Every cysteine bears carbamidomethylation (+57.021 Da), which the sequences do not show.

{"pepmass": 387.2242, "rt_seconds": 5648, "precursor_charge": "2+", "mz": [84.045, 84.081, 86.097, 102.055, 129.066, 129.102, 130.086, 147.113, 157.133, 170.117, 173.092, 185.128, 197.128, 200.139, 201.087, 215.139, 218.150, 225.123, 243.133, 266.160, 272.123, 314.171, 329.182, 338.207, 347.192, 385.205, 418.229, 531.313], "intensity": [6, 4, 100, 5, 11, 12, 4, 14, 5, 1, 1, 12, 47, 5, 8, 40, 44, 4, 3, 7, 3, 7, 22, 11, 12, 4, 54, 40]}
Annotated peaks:
147.113: y1
218.150: y2
347.192: y3
418.229: y4
531.313: y5
266.160: y5^2
243.133: b2
129.102: y1-18
130.086: y1-17
200.139: y2-18
329.182: y3-18
225.123: b2-18
338.207: b3-18
102.055: a1
215.139: a2
157.133: internal LA-28
173.092: internal AE-28
185.128: internal LA
201.087: internal AE
272.123: internal AEA
314.171: internal LAE
385.205: internal LAEA
84.045: immonium E-18
84.081: immonium K-17
86.097: immonium L/I
Interpretation: EILAEAK - 99%
Explained intensity: 88%
Bonds covered: 5 of 6
Observed mass: 772.434 Da
Stretches of unproven order: E1-I2

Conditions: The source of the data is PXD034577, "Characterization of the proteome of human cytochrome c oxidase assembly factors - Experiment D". Species: Homo sapiens. The sample: strain: HEK293T; treatment: pull-down of COX11. The protease here was trypsin. Instrument for these spectra: LTQ Orbitrap.